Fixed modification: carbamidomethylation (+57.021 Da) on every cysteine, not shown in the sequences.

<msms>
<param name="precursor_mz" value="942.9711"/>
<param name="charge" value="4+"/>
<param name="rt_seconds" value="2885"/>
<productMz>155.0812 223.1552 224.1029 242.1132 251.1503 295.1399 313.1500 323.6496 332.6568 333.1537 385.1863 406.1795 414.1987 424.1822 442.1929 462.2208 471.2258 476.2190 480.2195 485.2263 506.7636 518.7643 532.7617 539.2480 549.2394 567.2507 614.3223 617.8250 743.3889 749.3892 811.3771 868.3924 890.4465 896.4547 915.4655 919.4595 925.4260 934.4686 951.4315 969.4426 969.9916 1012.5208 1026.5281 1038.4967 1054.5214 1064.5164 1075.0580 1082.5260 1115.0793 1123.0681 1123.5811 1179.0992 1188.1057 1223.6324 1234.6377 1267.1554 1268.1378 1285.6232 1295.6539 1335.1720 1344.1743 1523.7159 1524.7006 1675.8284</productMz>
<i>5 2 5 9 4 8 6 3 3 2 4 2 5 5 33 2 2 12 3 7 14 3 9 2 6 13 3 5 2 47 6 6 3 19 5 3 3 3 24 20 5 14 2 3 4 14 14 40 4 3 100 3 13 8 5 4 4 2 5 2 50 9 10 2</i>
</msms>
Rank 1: HINDSPFGTLPGSAEPPLTAVRPEGSEPPGFPTSGPR
Estimated confidence: 0.99
Formula: C167H254N46O54; Theoretical neutral mass: 3767.8544 Da; Bonds covered: 21 of 36; Species: Homo sapiens; Residues whose order the peaks leave open: H1-I2, N3-D4, A20-E24, G25-E27, P29-F31, P32-R37
Identified fragments:
  614.3223 y6
  915.4655 y9
  1012.5208 y10
  506.7636 y10 2+
  1285.6232 y13
  919.4595 y18 2+
  969.9916 y19 2+
  1026.5281 y20 2+
  1075.0580 y21 2+
  1123.5811 y22 2+
  749.3892 y22 3+
  1188.1057 y23 2+
  1223.6324 y24 2+
  1267.1554 y25 2+
  1295.6539 y26 2+
  1344.1743 y27 2+
  896.4547 y27 3+
  251.1503 b2
  480.2195 b4
  567.2507 b5
  332.6568 b6 2+
  811.3771 b7
  868.3924 b8
  969.4426 b9
  485.2263 b9 2+
  1082.5260 b10
  1523.7159 b15
  743.3889 y7-H2O
  1115.0793 y22-NH3 2+
  1179.0992 y23-H2O 2+
  1335.1720 y27-H2O 2+
  549.2394 b5-H2O
  323.6496 b6-H2O 2+
  951.4315 b9-H2O
  476.2190 b9-H2O 2+
  1064.5164 b10-H2O
  532.7617 b10-H2O 2+
  223.1552 a2
  155.0812 int(PG)
  224.1029 int(PGS-H2O)
  242.1132 int(PGS)
  313.1500 int(PGSA)
  442.1929 int(PGSAE)
  539.2480 int(PGSAEP)

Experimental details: Derived from Homo sapiens. enzyme=trypsin. Fragmented using HCD.